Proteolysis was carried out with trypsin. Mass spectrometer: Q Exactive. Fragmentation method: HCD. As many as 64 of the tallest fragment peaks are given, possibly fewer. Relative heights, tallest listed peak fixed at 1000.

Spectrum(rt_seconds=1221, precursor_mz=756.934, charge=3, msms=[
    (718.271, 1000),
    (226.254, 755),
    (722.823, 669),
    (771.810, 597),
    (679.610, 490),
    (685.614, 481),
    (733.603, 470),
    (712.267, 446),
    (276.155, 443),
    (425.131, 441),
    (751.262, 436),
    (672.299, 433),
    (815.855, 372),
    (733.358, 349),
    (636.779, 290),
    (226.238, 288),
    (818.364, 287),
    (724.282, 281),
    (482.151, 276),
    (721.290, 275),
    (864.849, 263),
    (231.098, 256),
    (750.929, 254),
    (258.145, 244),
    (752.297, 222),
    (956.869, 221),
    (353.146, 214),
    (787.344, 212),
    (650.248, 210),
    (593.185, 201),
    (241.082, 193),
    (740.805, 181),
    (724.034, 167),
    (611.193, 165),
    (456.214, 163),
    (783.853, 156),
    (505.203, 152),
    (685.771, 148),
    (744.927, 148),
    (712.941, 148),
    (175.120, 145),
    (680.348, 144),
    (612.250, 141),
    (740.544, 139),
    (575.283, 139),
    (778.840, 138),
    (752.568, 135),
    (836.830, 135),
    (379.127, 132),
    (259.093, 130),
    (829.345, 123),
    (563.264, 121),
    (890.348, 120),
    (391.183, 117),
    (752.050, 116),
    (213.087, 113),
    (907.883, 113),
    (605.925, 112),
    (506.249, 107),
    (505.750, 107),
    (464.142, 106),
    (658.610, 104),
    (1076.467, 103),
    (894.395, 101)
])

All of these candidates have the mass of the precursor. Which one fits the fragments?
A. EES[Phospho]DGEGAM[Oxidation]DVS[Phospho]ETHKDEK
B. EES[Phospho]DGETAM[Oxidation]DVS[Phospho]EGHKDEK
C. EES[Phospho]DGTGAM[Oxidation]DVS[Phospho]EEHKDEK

Answer: B, EES[Phospho]DGETAM[Oxidation]DVS[Phospho]EGHKDEK.

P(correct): 99%
Annotated peaks:
mz,ion
276.155,y2
391.183,y3
505.203,y8^2
612.250,y10^2
685.771,y11^2
721.290,y12^2
771.810,y13^2
864.849,y15^2
259.093,b2
258.145,y2-18
456.214,y8-98^2
505.750,y9-98^2
563.264,y10-98^2
636.779,y11-98^2
672.299,y12-98^2
722.823,y13-98^2
787.344,y14-98^2
815.855,y15-98^2
956.869,y17-98^2
241.082,b2-18
231.098,a2
724.282,p-98^3
750.929,p-18^3
751.262,p-17^3
506.249,y9-98^2 isotope